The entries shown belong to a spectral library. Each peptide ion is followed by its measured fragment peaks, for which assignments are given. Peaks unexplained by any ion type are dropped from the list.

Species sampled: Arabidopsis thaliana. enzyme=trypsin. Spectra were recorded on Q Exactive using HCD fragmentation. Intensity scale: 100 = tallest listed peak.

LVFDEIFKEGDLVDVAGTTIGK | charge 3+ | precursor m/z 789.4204
185.165, 100 a2+
187.108, 12 y2-NH3+
204.134, 35 y2+
213.160, 55 b2+
215.103, 11 int(VD)
235.108, 7 int(FD-CO)
245.077, 10 int(DE)
263.103, 22 int(FD)
276.171, 10 int(FK)
286.142, 6 int(GDL)
317.219, 16 y3+
358.161, 11 int(DEI)
392.145, 40 int(FDE)
418.269, 21 y4+
505.227, 24 int(FDEI)
519.315, 9 y5+
576.336, 58 y6+
604.294, 18 b5+
647.372, 70 y7+
717.386, 11 b6+
746.438, 32 y8+
751.907, 9 y15++
825.445, 10 y16++
861.468, 81 y9+
960.531, 29 y10+
1073.620, 14 y11+
1077.560, 22 y20++
1121.590, 8 b9+
1188.645, 7 y12+
1245.658, 20 y13+
1293.633, 32 b11+
1374.711, 21 y14+
1406.719, 10 b12+
1502.785, 8 y15+
1620.826, 6 b14+
Probability: 0.99

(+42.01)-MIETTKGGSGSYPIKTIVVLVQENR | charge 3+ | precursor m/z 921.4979
211.144, 15 int(PI)
243.133, 18 int(IE)
287.142, 27 b2+
416.184, 25 b3+
499.223, 14 b4-H2O+
546.267, 20 y4+
600.273, 21 b5-H2O+
645.328, 21 y5+
758.412, 42 y6+
847.421, 19 b16++
857.482, 51 y7+
956.553, 91 y8+
1009.044, 31 y19++
1069.623, 49 y9+
1073.104, 20 y20++
1123.649, 15 y21++
1170.686, 100 y10+
1238.688, 17 y23++
1298.778, 23 y11+
1464.683, 20 b14+
1508.920, 17 y13+
Probability: 0.99

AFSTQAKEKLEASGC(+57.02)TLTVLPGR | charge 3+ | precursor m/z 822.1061
175.119, 30 y1+
191.118, 38 a2+
219.113, 32 b2+
312.165, 21 y3-NH3+
314.172, 16 int(LEA)
329.192, 64 y3+
442.277, 46 y4+
541.344, 35 y5+
642.391, 100 y6+
755.482, 45 y7+
856.525, 40 y8+
1016.555, 30 y9+
1073.565, 41 y10+
1160.611, 33 y11+
1231.656, 47 y12+
Probability: 0.90